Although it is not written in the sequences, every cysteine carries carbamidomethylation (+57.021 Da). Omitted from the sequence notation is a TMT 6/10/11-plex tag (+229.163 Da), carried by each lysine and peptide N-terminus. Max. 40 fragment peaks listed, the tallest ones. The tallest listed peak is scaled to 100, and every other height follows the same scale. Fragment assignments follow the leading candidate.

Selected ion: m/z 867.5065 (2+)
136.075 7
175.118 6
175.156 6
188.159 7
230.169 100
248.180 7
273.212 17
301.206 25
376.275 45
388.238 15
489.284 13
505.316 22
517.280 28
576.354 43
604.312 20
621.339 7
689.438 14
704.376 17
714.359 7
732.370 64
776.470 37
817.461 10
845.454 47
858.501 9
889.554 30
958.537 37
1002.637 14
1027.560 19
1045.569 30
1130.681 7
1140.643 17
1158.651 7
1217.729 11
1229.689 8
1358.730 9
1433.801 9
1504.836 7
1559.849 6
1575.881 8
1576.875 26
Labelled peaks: cleaved tag 230.169, a1 273.212, b1 301.206, y1 376.275, b2 388.238, a3 489.284, y2 505.316, b3 517.280, y3 576.354, b4 604.312, y4 689.438, a5 704.376, b5-H2O 714.359, b5 732.370, y5 776.470, a6 817.461, b6 845.454, precursor-H2O^2+ 858.501, y6 889.554, b7 958.537, y7 1002.637, b8-H2O 1027.560, b8 1045.569, b9-H2O 1140.643, b9 1158.651, y9 1217.729, b10 1229.689, b11 1358.730, y11 1433.801
Match: ASESQILSIAEK 0.99
Formula: C70[13C]8H134N16[15N]2O25; Mass error: +0.5 ppm; Share of listed intensity explained: 88%; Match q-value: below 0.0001; Source protein: Transport and Golgi organization protein 1 homolog (MIA3, Q5JRA6); Residues: 981-992

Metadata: Source organism: Homo sapiens. Recorded for this sample: strain: SaOS-2; material: osteosarcoma cells; tmt mix: MST4 overexpression and empty vector control, three replicates each. Digestion enzyme: trypsin. MS instrument: Orbitrap Fusion | fragmentation: HCD.